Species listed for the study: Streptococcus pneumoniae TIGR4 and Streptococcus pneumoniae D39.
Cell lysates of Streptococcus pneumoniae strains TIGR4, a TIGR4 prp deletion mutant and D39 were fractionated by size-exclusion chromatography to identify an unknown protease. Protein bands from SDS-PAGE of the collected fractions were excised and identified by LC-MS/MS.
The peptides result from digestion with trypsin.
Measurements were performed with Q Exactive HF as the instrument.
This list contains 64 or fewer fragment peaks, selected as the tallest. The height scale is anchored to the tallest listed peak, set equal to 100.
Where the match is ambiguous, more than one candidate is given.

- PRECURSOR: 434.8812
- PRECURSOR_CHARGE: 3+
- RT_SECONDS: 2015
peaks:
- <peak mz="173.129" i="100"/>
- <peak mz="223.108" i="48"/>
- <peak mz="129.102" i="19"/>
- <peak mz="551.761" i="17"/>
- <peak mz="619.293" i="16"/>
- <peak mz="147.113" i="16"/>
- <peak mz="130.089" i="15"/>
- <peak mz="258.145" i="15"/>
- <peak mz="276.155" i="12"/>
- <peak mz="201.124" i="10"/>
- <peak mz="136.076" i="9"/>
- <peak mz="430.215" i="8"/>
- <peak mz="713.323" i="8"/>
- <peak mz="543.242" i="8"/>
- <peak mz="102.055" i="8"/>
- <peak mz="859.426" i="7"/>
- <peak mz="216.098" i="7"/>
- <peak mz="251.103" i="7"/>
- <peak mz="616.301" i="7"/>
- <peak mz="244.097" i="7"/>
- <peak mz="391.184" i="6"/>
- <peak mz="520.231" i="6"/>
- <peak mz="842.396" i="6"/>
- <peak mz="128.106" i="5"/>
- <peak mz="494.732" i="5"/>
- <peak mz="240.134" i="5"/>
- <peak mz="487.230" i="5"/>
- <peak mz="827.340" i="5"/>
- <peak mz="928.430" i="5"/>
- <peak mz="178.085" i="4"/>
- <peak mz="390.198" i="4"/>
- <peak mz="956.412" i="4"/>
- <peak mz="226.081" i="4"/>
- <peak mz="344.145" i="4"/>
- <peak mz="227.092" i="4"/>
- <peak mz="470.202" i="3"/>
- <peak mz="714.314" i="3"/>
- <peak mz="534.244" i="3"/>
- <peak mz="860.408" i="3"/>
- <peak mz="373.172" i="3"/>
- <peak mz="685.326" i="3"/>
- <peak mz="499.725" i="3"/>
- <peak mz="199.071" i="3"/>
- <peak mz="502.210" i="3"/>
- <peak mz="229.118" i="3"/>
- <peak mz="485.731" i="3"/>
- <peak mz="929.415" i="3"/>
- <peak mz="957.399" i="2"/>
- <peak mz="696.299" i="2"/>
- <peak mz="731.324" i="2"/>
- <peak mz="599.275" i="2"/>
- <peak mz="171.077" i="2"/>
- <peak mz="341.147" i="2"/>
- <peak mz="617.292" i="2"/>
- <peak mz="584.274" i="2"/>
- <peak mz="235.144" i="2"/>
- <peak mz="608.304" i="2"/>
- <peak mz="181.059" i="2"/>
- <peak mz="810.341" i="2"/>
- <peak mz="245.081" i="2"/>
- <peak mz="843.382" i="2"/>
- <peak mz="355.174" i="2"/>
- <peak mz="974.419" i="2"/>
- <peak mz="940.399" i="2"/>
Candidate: SLNESRPENEK, 0.99
Modified residues: none | Precursor mass error: +0.5 ppm | Bonds covered: 6 of 10 | Precursor neutral mass: 1301.622 Da
Identified fragments: 102.055 imm. E, 129.102 y1-H2O, 147.113 y1, 173.129 a2, 201.124 b2, 258.145 y2-H2O, 276.155 y2, 341.147 internal PEN, 373.172 y3-NH3, 390.198 y3, 430.215 y7++, 485.731 y8-H2O++, 487.230 internal NESR, 502.210 y4-NH3, 543.242 y9-NH3++, 551.761 y9++, 608.304 y10++, 842.396 y7-NH3, 859.426 y7